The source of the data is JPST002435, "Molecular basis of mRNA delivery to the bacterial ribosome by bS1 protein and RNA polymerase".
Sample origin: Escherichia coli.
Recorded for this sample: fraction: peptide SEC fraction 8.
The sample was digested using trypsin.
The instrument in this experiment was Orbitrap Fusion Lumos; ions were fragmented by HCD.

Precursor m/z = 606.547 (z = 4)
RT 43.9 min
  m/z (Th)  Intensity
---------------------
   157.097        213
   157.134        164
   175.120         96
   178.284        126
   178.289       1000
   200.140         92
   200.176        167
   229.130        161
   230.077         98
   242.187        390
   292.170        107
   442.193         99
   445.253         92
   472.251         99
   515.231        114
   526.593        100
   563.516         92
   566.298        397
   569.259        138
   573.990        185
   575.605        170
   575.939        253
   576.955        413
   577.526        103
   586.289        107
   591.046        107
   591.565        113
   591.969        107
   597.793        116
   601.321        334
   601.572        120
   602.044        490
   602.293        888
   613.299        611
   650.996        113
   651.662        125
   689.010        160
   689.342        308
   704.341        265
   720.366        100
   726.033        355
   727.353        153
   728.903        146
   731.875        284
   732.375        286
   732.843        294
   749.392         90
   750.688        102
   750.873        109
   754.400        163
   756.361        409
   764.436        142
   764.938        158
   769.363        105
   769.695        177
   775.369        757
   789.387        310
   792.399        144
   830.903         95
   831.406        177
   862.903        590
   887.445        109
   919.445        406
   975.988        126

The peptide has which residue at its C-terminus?
Arginine (R)

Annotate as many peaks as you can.
157.097 → b2
175.120 → y1
230.077 → int. DN
445.253 → y4
515.231 → y9^2+
526.593 → y14^3+
569.259 → b6-17
575.605 → y15^3+
575.939 → y15^3+ isotope
586.289 → b6
602.044 → prec-18^4+
602.293 → prec-17^4+
613.299 → y16^3+
650.996 → y17^3+
689.010 → y18^3+
689.342 → b13-17^2+
727.353 → y19^3+
732.843 → y13^2+
756.361 → y20^3+
775.369 → y21^3+
789.387 → y14^2+
830.903 → y15-64^2+
831.406 → y15-64^2+ isotope
862.903 → y15^2+
887.445 → y16-64^2+
919.445 → y16^2+
975.988 → y17^2+

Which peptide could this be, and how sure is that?
VGSDNLLM[Oxidation]INAHIAHDC[Carbamidomethyl]TVGNR
How sure: 99%